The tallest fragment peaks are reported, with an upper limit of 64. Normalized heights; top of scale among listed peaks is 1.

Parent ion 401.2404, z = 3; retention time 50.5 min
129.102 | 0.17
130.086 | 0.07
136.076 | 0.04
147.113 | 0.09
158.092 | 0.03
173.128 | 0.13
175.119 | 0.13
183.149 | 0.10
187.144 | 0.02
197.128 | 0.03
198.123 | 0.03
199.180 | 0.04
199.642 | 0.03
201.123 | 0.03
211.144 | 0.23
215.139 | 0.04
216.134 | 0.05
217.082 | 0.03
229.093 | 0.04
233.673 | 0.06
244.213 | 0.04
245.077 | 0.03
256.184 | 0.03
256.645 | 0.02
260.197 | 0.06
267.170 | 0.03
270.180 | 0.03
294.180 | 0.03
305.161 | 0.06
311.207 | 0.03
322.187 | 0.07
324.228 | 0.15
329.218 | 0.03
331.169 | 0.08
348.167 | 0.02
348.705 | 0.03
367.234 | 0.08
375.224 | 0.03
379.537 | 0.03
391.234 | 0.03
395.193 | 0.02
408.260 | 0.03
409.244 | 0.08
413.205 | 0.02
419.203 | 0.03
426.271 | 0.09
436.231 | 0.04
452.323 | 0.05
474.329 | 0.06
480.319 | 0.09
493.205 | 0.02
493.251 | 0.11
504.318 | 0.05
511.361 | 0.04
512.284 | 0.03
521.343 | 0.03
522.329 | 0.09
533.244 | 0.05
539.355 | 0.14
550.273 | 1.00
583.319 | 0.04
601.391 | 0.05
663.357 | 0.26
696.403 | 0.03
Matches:
- SKPLIIGGNFR (prob. 98%)
Mods: none
Chemical formula: C55H92N16O14
Calculated mass: 1200.6979 Da
Mass error: +1.2 ppm
Intensity explained: 62%
Cleavages seen: 8 of 10
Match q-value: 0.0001
Neutral mass: 1200.699 Da
Order not fixed by the main ion series: S1-K2, P3-L4
Peak annotations:
- 175.119: y1 +R
- 322.187: y2 +F
- 436.231: y3 +N
- 493.251: y4 +G
- 550.273: y5 +G
- 663.357: y6 +I
- 216.134: b2 +SK
- 426.271: b4 +PL
- 539.355: b5 +I
- 270.180: b5++
- 158.092: y1-NH3
- 305.161: y2-NH3
- 419.203: y3-NH3
- 533.244: y5-NH3
- 198.123: b2-H2O
- 408.260: b4-H2O
- 409.244: b4-NH3
- 521.343: b5-H2O
- 522.329: b5-NH3
- 511.361: a5
- 183.149: int. PL-CO
- 211.144: int. PL
- 229.093: int. GGN
- 324.228: int. PLI
- 452.323: int. KPLI

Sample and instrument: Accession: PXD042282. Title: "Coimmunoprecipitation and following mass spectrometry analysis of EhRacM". Organism(s): Entamoeba histolytica HM-1:IMSS. Experimental condition: strain: HM-1:IMSS; material: trophozoites; genotype: HA-EhRacM overexpression; treatment: DSP crosslinking; medium: BIS medium; extract: anti-HA co-immunoprecipitation eluate. The sample was digested using trypsin. The mass spectrometer used for acquisition was Orbitrap Fusion Lumos.